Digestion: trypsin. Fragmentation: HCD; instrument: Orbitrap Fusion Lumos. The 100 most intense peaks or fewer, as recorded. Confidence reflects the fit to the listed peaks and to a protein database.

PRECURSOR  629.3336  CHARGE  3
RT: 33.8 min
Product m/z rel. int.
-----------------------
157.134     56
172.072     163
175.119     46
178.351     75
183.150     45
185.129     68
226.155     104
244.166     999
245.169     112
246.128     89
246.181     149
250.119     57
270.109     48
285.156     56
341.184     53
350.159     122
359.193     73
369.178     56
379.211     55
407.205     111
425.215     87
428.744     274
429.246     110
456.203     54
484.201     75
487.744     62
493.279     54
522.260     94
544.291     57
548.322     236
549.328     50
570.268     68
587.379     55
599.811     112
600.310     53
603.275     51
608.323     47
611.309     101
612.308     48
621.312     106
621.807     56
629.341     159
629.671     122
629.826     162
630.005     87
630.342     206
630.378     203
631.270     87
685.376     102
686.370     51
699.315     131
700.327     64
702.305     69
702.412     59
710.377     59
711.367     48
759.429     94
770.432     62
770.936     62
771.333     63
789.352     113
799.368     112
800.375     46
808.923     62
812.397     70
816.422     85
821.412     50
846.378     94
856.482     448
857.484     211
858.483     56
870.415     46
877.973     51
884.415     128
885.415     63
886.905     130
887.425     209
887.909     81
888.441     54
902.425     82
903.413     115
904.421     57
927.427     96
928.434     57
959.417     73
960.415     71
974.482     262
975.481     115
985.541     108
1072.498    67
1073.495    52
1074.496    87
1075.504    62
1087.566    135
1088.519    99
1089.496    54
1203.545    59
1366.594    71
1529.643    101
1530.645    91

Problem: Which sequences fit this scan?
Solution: MSQHFASLKPGDVLEVK (near certain)

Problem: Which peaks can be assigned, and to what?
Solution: 856.482 is y(8); 428.744 is y(8) 2+; 857.484 is y(8) isotope; 246.181 is y(2); 884.415 is b(8)-H2O; 429.246 is y(8) 2+ isotope; 685.376 is y(6)-NH3; 611.309 is internal-PGDVLE; 759.429 is y(7); 631.270 is b(5); 902.425 is b(8); 484.201 is b(4); 812.397 is b(15)-NH3 2+; 702.305 is b(6); 885.415 is b(8)-H2O isotope; 771.333 is b(7)-H2O; 770.936 is y(14) 2+ isotope; 770.432 is y(14) 2+; 702.412 is y(6); 858.483 is y(8) 2nd isotope; 369.178 is internal-PGDV; 587.379 is y(5); 456.203 is a(4); 603.275 is a(5); 877.973 is y(16) 2+; 270.109 is internal-PGD; 612.308 is internal-PGDVLE isotope
Likely interfering peptide: IPTAHYEFGANYYDPK, 3+, precursor 629.30. Ions: 244.166 is y(2); 359.193 is y(3); 522.260 is y(4); 799.368 is y(6); 927.427 is y(8); 1074.496 is y(9); 1203.545 is y(10); 1366.594 is y(11)